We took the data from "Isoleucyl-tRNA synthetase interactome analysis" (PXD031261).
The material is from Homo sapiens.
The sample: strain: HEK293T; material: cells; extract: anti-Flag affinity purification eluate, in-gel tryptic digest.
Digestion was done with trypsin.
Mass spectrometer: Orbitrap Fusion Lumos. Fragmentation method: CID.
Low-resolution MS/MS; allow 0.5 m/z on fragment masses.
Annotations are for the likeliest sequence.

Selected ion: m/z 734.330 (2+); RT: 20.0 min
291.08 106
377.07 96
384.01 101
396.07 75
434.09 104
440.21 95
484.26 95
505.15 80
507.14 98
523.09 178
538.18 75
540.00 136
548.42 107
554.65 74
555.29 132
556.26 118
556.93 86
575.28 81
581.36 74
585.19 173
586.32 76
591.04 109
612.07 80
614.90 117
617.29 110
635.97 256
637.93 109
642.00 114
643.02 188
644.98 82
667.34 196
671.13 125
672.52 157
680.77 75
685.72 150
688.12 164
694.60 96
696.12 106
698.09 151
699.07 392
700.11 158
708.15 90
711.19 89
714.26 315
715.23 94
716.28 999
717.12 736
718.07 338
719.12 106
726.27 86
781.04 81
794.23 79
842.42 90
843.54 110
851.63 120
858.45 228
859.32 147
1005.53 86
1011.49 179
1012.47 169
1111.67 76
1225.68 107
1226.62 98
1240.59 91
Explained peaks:
ion	m/z
b4-NH3	440.21
b5	617.29
y5	667.34
b6	688.12
y7	851.63
y8	1011.49
y10	1225.68
y10 isotope	1226.62
Possible sequences:
1. NQDVC(+57.02)ALNENYK (highly likely)
Modifications: carbamidomethylation on C5 | Molecular formula: C60H94N18O23S | Explained intensity: 11% | Organism: Homo sapiens | Residues whose order the peaks leave open: N1-Q2, D3-V4, N8-K12